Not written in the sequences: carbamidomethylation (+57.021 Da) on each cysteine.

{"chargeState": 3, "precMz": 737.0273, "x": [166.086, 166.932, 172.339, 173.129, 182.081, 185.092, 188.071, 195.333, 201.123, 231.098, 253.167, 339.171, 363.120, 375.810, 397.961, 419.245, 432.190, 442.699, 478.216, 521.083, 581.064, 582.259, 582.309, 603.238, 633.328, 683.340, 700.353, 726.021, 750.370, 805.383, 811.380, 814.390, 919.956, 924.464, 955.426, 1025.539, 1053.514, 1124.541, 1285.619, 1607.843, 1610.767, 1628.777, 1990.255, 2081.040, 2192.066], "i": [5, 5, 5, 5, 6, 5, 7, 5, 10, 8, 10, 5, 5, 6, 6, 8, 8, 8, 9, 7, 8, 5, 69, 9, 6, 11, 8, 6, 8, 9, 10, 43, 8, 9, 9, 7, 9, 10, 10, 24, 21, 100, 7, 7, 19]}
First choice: ESRDDAARAIAELNDIRMY
P(correct): 0.90
Other candidates: none
Modifications: none | Chemical formula: C91H149N29O33S | Taxon: Caenorhabditis elegans | Measured neutral mass: 2208.060 Da
Annotated peaks:
182.08 → y1
442.70 → b8-NH3(2+)
478.22 → b9-NH3(2+)
582.31 → y4
603.24 → b5
805.38 → b15-H2O(2+)
811.38 → y6
814.39 → b15(2+)
924.46 → y7
955.43 → b9-NH3
1053.51 → y8
1124.54 → y9
1285.62 → b12

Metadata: The biological material was derived from Caenorhabditis elegans. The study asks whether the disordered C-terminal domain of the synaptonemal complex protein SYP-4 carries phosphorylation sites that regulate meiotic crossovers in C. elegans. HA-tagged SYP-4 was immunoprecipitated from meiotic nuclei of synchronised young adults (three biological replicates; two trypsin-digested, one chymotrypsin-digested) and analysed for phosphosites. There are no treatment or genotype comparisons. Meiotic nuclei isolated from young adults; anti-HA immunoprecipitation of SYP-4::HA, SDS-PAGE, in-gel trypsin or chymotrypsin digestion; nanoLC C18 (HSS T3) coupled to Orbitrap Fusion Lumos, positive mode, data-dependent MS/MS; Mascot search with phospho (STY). Protein digestion was performed with chymotrypsin.